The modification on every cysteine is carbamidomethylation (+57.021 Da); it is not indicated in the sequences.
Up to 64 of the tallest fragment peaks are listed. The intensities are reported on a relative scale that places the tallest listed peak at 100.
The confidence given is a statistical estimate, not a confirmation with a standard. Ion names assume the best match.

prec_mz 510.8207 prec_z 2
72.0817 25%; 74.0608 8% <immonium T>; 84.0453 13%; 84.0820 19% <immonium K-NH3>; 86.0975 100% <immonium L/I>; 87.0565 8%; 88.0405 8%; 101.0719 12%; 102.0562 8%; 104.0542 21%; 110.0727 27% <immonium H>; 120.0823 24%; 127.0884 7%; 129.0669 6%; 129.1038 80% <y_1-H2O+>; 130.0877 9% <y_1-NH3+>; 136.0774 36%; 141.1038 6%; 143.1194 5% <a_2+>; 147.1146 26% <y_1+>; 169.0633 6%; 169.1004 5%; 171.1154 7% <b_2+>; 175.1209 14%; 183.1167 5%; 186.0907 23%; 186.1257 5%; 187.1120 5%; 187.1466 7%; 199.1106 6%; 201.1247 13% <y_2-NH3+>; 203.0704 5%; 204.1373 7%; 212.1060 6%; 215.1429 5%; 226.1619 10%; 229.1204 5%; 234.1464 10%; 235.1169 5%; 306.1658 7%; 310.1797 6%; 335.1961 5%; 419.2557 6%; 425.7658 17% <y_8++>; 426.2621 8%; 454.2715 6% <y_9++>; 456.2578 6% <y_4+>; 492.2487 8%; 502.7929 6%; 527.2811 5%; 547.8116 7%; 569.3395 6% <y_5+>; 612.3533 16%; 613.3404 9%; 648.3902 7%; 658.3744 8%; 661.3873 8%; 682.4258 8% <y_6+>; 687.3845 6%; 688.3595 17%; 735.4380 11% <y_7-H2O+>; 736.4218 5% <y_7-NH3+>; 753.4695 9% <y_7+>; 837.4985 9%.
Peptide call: LGPALIHTAK, high, 99%
Formula: C47H81N13O12 | Calculated mass: 1019.6128 Da | Precursor error: +13.8 ppm | Share of listed intensity explained: 45% | Backbone bonds with an ion: 7 of 9 | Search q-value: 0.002 | Protein match: Succinate dehydrogenase cytochrome b560 subunit, mitochondrial (SDHC, Q99643) | Position in protein: 108-117 | Specificity: one end was not made by the enzyme | Stretches of unproven order: H7-A9

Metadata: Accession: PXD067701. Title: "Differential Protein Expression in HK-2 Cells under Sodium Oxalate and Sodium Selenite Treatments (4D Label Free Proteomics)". Sample source (organism): Homo sapiens. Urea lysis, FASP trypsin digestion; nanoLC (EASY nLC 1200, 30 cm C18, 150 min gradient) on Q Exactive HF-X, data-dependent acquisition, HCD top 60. The sample: strain: HK-2; material: cells; treatment: sodium oxalate. Digestion was done with trypsin. The fragmentation method was HCD.